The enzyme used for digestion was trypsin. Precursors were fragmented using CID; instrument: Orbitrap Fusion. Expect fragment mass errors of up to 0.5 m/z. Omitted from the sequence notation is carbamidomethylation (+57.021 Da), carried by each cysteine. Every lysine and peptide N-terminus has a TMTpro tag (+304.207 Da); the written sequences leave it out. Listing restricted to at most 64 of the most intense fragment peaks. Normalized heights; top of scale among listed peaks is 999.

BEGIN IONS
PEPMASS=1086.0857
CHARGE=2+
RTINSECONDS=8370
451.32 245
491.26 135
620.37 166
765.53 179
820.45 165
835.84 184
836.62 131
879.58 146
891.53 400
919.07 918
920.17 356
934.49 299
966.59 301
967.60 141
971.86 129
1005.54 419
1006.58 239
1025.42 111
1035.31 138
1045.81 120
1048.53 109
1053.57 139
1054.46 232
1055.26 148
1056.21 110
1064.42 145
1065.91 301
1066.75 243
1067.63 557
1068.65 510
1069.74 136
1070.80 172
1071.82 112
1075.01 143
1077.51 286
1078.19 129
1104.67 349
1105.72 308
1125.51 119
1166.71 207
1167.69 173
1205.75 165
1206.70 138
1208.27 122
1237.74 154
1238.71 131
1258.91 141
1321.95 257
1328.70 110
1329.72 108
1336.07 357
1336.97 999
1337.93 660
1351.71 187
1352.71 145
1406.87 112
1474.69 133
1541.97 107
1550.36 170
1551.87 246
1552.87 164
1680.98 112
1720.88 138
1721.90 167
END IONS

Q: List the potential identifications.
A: WESLNAVTSNWQK
Confidence: firm

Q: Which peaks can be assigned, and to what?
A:
451.32 y1
491.26 b1
620.37 b2
765.53 y3
820.45 b4
879.58 y4
934.49 b5
966.59 y5
967.60 y5 isotope
1005.54 b6
1006.58 b6 isotope
1067.63 y6
1104.67 b7
1105.72 b7 isotope
1166.71 y7
1167.69 y7 isotope
1205.75 b8
1206.70 b8 isotope
1237.74 y8
1238.71 y8 isotope
1351.71 y9
1352.71 y9 isotope
1406.87 b10
1551.87 y11
1552.87 y11 isotope
1680.98 y12
1720.88 b12
1721.90 b12 isotope

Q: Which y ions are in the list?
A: y1, y3, y4, y5, y6, y7, y8, y9, y11 and y12.

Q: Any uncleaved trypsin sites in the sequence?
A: Count: 0.

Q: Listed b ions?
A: b1, b2, b4, b5, b6, b7, b8, b10 and b12.

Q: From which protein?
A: Utrophin (UTRN, P46939), residues 2672 to 2684.